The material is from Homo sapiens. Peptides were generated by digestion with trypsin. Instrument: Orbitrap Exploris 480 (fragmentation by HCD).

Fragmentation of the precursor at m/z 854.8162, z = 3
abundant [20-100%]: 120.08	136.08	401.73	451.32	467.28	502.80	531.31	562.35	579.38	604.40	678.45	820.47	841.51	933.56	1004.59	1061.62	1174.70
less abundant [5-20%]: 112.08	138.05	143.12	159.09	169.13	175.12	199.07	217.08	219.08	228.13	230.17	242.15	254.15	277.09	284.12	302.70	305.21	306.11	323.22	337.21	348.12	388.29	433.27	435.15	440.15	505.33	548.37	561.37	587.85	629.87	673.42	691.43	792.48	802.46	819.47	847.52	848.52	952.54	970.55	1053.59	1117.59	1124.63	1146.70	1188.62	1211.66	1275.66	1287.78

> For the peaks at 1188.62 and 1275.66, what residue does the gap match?
Spacing 87.04 -> serine (S), residue mass 87.03.

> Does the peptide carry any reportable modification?
Yes, it bears a TMTpro tag on the N-terminus, oxidation on M13 and a TMTpro tag on K18.

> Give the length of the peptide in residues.
The peptide is 18 residues long.

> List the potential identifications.
(tmtpro)-SIVSELAGLLSAM(ox)EYVQK(tmtpro)
P(correct): 99%

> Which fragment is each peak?
mz,ion
136.08,immonium Y
199.07,internal-SE-H2O
217.08,internal-SE
219.08,internal-AM(ox)
228.13,internal-VQ
242.15,internal-LAG
277.09,internal-M(ox)E
305.21,tag ion
306.11,internal-SAM(ox)
348.12,internal-AM(ox)E
435.15,internal-SAM(ox)E
440.15,internal-M(ox)EY
451.32,y1
505.33,b2
561.37,y2-H2O
562.35,y2-NH3
579.38,y2
604.40,b3
673.42,b4-H2O
678.45,y3
691.43,b4
792.48,a5
802.46,b5-H2O
820.47,b5
841.51,y4
933.56,b6
952.54,y5-H2O
970.55,y5
1004.59,b7
1053.59,y6-CH4SO
1061.62,b8
1117.59,y6
1124.63,y7-CH4SO
1146.70,a9
1174.70,b9
1188.62,y7
1211.66,y8-CH4SO
1275.66,y8
1287.78,b10